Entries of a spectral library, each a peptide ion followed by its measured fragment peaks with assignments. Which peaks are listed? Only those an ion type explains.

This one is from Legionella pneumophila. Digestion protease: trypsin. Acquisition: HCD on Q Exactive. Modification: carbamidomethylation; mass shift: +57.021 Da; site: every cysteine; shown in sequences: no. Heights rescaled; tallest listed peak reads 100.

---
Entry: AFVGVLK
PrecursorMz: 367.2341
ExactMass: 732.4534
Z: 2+
mz: [120.0810, 129.1023, 130.0863, 147.1127, 157.0971, 185.1649, 191.1178, 213.1596, 219.1127, 219.1490, 242.1861, 247.1438, 256.1653, 260.1967, 270.1808, 304.1653, 341.2544, 359.2647, 369.2493, 375.2024, 403.2335, 416.2863, 515.3549, 662.4234]
i: [99, 13, 7, 18, 3, 2, 100, 1, 32, 8, 6, 3, 27, 31, 4, 2, 7, 5, 5, 1, 2, 40, 72, 12]
ann: ["F immonium", "y1-18", "y1-17", "y1", "int VG", "int VL-28", "a2", "int VL", "b2", "int FV-28", "y2-18", "int FV", "int VGV", "y2", "int GVL", "int FVG", "y3-18", "y3", "int VGVL", "b4", "int FVGV", "y4", "y5", "y6"]
P(correct): 0.99

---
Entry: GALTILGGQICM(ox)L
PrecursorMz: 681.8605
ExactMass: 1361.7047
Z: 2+
mz: [132.1022, 199.1809, 215.1395, 227.1758, 228.1347, 242.1504, 243.1093, 279.1377, 308.0737, 325.1875, 343.1980, 356.1934, 421.1580, 428.2872, 438.2719, 439.1686, 456.2827, 551.3562, 552.2533, 794.3549, 907.4396]
i: [25, 57, 43, 27, 39, 28, 17, 49, 24, 100, 51, 22, 22, 17, 76, 94, 24, 20, 17, 16, 20]
ann: ["y1", "int IL-28", "y2-64", "int IL", "int LGG", "b3", "int GGQ", "y2", "int CM(ox)", "b4-18", "b4", "int LGGQ", "y3-18", "a5", "b5-18", "y3", "b5", "b6-18", "y4", "y7", "y8"]
P(correct): 0.99

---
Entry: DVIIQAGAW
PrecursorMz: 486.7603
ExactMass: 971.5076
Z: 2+
mz: [101.0713, 159.0916, 187.0866, 187.1077, 200.1029, 205.0971, 215.1025, 276.1340, 313.1867, 328.1611, 328.1864, 355.2336, 404.1923]
i: [8, 48, 19, 81, 15, 100, 59, 21, 14, 9, 37, 13, 9]
ann: ["Q immonium", "W immonium", "y1-18", "a2", "int AGA", "y1", "b2", "y2", "int IQA", "int QAGA", "b3", "int IIQ", "y4"]
P(correct): 0.99

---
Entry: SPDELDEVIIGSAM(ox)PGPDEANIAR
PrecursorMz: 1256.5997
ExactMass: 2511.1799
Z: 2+
mz: [175.1189, 246.1559, 300.1187, 342.1294, 429.1612, 455.2132, 473.2828, 514.2505, 524.2348, 542.2454, 544.3199, 570.2404, 639.2618, 657.2726, 673.3627, 699.2830, 768.3046, 786.3150, 857.3887, 867.3729, 885.3839, 885.4412, 942.4620, 980.4564, 998.4675, 1039.5164, 1111.5514, 1122.5530, 1186.5519, 1337.6439, 1344.6210, 1401.6425, 1450.7284, 1514.7268, 1563.8136, 1627.8104]
i: [12, 12, 7, 12, 16, 13, 7, 7, 8, 17, 10, 21, 7, 20, 18, 10, 14, 26, 9, 17, 43, 9, 6, 10, 33, 100, 11, 7, 15, 24, 14, 55, 12, 26, 8, 18]
ann: ["y1", "y2", "b3", "int PDE", "b4", "int PDEL", "y4", "a5", "b5-18", "b5", "y5", "int PDELD", "b6-18", "b6", "y6", "int PDELDE", "b7-18", "b7", "a8", "b8-18", "b8", "y8", "y9", "b9-18", "b9", "y10", "b10", "y11-64", "y11", "y14-64", "y13", "y14", "y15-64", "y15", "y16-64", "y16"]
P(correct): 0.99

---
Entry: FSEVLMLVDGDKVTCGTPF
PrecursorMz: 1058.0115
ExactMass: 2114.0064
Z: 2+
mz: [120.0812, 159.0767, 166.0866, 201.1239, 235.1081, 263.1394, 316.1507, 346.1401, 364.1506, 364.1870, 463.2198, 558.2938, 576.3037, 707.3444, 820.4294, 1196.5288, 1295.5945]
i: [13, 5, 5, 5, 4, 100, 6, 6, 8, 4, 6, 4, 4, 6, 4, 4, 4]
ann: ["F immonium", "int GT", "y1", "int VT", "b2", "y2", "int SEV", "b3-18", "b3", "y3", "b4", "b5-18", "b5", "b6", "b7", "y11", "y12"]
P(correct): 0.99